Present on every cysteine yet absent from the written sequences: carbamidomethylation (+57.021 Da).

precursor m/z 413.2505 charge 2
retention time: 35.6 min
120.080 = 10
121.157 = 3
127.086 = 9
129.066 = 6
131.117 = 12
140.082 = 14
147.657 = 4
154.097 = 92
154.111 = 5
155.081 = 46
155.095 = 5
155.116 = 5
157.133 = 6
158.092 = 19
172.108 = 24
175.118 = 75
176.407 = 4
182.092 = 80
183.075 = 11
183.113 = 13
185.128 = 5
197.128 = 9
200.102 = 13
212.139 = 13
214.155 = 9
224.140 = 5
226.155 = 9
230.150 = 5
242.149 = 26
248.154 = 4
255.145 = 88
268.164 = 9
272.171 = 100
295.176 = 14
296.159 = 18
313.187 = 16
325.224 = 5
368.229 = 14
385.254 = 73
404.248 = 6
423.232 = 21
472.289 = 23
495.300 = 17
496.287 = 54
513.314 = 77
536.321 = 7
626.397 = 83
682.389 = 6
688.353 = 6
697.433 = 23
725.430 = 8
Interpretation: QALQLPR (0.99)
Calculated monoisotopic mass: 824.4868 Da
Mass error: -0.5 ppm
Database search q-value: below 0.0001
Source protein: Trigger factor (tig, B4EU52)
Observed mass: 824.486 Da
Order taken from the database: none
Assigned peaks:
175.118  y1
272.171  y2
385.254  y3
513.314  y4
626.397  y5
697.433  y6
200.102  b2
313.187  b3
158.092  y1-17
255.145  y2-17
368.229  y3-17
495.300  y4-18
496.287  y4-17
182.092  b2-18
183.075  b2-17
295.176  b3-18
296.159  b3-17
423.232  b4-18
536.321  b5-18
172.108  a2
404.248  parent-18(2+)
157.133  AL-28 internal
185.128  AL internal
214.155  LQ-28 internal
242.149  LQ internal

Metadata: Species listed for the study: Candida albicans and Proteus mirabilis HI4320. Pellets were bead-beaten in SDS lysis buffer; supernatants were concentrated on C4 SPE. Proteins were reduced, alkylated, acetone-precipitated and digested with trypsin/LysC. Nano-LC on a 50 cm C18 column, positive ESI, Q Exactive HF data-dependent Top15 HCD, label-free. Sample details: strain: HI4320; medium: KBM cell culture medium; treatment: none (unconditioned medium); time: 5 h. Protein digestion was performed with trypsin. What were the spectra measured on? Q Exactive HF.